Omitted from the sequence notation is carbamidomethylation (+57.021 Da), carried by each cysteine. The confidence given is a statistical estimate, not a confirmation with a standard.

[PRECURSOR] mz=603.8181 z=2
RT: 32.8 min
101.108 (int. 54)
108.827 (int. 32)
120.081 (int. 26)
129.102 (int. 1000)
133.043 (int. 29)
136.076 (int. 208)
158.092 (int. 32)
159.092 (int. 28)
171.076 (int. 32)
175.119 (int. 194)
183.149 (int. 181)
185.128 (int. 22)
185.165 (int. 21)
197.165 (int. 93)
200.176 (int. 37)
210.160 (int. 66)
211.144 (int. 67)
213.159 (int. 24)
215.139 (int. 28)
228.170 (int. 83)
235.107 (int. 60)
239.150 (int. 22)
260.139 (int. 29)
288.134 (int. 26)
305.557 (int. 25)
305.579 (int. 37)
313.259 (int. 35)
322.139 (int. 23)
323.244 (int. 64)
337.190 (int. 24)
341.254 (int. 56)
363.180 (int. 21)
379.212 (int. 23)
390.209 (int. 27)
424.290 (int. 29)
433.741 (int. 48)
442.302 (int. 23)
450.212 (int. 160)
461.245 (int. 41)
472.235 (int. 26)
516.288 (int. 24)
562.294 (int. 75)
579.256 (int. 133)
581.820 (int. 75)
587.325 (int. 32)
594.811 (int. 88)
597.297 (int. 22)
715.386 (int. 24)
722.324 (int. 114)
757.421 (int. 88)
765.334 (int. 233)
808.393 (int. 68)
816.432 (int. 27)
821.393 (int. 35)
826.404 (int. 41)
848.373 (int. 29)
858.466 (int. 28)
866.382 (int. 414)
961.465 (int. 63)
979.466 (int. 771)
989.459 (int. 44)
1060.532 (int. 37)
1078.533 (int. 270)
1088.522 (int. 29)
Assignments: y1 +R at 175.119 | y3 +GM at 363.180 | y4 +S at 450.212 | y5 +E at 579.256 | y6 +W at 765.334 | y7 +T at 866.382 | y8 +L at 979.466 | y9 +V at 1078.533 | b2 +KV at 228.170 | b3 +L at 341.254 | b4 +T at 442.302 | b6 +WE at 757.421 | b6++ at 379.212 | y1-NH3 at 158.092 | y7-H2O at 848.373 | y9-H2O at 1060.532 | b2-H2O at 210.160 | b2-NH3 at 211.144 | b3-H2O at 323.244 | b4-H2O at 424.290 | a1 at 101.108 | a2 at 200.176 | a3 at 313.259 | parent-H2O++ at 594.811 | int VL-CO at 185.165 | int VL at 213.159 | int LT at 215.139 | int TW-CO at 260.139 | int TW at 288.134 | W immonium at 159.092
Best match: KVLTWESGMR
ID confidence: 99%
Lower-ranked matches: none found
Molecular formula: C53H87N15O15S
Calculated mass: 1205.6227 Da
Mass error: -0.9 ppm
Intensity explained: 54%
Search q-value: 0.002
Source protein: Collagen alpha-1(XII) chain (Col12a1, Q60847)
Neutral mass: 1205.622 Da
Specificity: one end was not made by the enzyme
Stretches of unproven order: G8-M9

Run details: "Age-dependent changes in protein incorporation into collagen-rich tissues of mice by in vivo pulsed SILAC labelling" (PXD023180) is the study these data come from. The biological material was derived from Mus musculus. Experimental condition: treatment: pulsed SILAC heavy lysine diet. Enzyme used for proteolysis: trypsin. The fragments were produced by HCD.